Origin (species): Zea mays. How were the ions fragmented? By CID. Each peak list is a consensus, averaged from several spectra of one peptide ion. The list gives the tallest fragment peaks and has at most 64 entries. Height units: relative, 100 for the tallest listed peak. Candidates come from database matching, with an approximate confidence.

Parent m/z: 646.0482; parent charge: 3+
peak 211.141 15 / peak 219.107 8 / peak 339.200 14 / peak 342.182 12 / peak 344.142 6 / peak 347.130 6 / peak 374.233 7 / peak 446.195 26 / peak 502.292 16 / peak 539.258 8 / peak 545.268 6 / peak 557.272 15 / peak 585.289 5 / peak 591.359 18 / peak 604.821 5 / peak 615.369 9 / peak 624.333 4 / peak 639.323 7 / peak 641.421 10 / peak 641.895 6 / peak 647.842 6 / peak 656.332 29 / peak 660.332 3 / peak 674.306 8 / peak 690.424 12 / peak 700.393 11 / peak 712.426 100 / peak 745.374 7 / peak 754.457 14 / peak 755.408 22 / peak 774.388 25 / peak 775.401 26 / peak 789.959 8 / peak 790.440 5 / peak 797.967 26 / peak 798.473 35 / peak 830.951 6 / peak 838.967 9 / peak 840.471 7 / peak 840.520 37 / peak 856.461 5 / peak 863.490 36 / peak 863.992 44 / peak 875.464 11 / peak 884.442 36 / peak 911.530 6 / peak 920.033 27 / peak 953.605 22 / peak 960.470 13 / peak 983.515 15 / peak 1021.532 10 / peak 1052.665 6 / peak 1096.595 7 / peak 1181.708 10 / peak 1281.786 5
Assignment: PLMSQVVEVLKPLQNLK
Estimated confidence: 99%
Could also be: none
Mods: none
Calculated monoisotopic mass: 1935.1227 Da
Share of listed intensity explained: 76%
Bond coverage: 15 of 16
Stretches of unproven order: L16-K17
Matched peaks:
| m/z | ion |
|---|---|
| 374.233 | y3 |
| 502.292 | y4 |
| 615.369 | y5 |
| 712.426 | y6 |
| 840.520 | y7 |
| 953.605 | y8 |
| 1052.665 | y9 |
| 1181.708 | y10 |
| 591.359 | y10^2+ |
| 690.424 | y12^2+ |
| 754.457 | y13^2+ |
| 797.967 | y14^2+ |
| 863.490 | y15^2+ |
| 920.033 | y16^2+ |
| 211.141 | b2 |
| 342.182 | b3 |
| 557.272 | b5 |
| 656.332 | b6 |
| 755.408 | b7 |
| 884.442 | b8 |
| 983.515 | b9 |
| 1096.595 | b10 |
| 838.967 | b15^2+ |
| 911.530 | y16-NH3^2+ |
| 539.258 | b5-H2O |
| 856.461 | a8 |
| 339.200 | internal PLQ |
| 347.130 | internal MSQ |
| 446.195 | internal MSQV |
| 798.473 | y14^2+ 13C |
| 863.992 | y15^2+ 13C |